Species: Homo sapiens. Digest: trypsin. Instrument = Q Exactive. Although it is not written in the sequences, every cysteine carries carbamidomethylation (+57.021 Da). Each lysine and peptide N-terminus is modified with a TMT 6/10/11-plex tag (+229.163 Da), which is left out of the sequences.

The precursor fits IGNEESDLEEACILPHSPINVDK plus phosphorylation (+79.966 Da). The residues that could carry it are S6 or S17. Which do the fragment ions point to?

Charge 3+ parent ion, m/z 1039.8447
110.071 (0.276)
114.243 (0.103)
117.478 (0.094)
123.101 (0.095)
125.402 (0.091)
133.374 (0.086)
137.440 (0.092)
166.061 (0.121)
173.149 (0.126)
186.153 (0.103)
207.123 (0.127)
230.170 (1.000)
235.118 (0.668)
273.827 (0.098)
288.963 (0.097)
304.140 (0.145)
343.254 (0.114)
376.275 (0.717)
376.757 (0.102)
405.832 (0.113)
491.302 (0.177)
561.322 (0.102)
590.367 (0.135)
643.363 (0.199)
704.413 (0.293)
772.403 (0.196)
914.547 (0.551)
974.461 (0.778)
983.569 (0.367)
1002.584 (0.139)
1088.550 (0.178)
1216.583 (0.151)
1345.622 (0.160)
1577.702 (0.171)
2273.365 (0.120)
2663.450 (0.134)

The site turns out to be S17: IGNEESDLEEACILPHS(ph)PINVDK. Compatible with b(7) at 974.461, b(9) at 1216.583 and b(10) at 1345.622: S17. Not compatible: S6.

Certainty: 99%
Peak annotations:
imm. H	110.071
int PH-CO	207.123
tag ion	230.170
int PH	235.118
b(1)	343.254
y(1)	376.275
y(2)	491.302
y(3)	590.367
b(4)	643.363
y(4)	704.413
b(5)	772.403
y(6)	914.547
b(7)	974.461
y(7)-H3PO4	983.569
b(9)	1216.583
b(10)	1345.622